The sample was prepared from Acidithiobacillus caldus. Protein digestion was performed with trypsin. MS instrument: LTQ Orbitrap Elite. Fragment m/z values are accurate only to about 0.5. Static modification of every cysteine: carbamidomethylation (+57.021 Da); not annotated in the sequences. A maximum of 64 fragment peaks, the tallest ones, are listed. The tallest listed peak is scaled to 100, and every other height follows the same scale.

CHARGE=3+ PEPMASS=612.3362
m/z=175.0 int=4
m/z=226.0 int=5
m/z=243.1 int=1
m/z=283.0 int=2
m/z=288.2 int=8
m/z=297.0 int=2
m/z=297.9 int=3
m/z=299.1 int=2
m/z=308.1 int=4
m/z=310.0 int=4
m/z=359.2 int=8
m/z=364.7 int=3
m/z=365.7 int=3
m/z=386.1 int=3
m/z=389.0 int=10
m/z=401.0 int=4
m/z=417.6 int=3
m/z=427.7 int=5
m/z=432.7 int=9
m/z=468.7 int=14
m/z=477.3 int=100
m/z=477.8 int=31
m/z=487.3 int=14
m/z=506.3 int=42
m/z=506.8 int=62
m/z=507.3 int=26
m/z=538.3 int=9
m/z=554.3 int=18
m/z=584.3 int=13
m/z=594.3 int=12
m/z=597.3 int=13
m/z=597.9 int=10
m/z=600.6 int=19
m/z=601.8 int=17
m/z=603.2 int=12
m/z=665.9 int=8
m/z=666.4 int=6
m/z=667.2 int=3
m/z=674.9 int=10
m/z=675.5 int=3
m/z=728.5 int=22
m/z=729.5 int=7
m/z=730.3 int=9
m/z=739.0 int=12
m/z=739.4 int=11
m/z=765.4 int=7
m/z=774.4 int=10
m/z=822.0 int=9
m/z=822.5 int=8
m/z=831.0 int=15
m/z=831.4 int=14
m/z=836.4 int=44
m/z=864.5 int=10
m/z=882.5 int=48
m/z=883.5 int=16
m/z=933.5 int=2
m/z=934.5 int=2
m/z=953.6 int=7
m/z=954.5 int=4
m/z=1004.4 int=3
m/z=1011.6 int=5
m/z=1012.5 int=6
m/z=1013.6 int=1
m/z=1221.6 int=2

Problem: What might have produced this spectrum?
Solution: LGQHLTMTPQLQQAIR, probability 99%

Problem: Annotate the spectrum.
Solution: 175.0 (y1), 288.2 (y2), 299.1 (b3), 308.1 (y5^2+), 359.2 (y3), 364.7 (y6^2+), 432.7 (b8-H2O^2+), 477.3 (y8^2+), 487.3 (y4), 554.3 (b10^2+), 584.3 (y10-H2O^2+), 597.3 (y5-H2O), 665.9 (b12-H2O^2+), 674.9 (b12^2+), 728.5 (y6), 729.5 (y6 M+1), 730.3 (b13-NH3^2+ or b13-H2O^2+), 739.0 (b13^2+), 765.4 (b14-H2O^2+), 774.4 (b14^2+), 822.0 (b15-H2O^2+), 831.0 (b15^2+), 864.5 (b8-H2O), 882.5 (b8), 883.5 (b8 M+1), 953.6 (y8), 954.5 (y8 M+1)

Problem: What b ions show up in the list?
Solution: b3, b8, b10, b12, b13, b14 and b15.

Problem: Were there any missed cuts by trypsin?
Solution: No missed cleavages.

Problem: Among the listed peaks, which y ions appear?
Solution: y1, y2, y3, y4, y5, y6 and y8.

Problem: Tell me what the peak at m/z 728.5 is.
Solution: The peak at m/z 728.5 is the ion y6, which here means the last 6 residues (LQQAIR), charge 1+.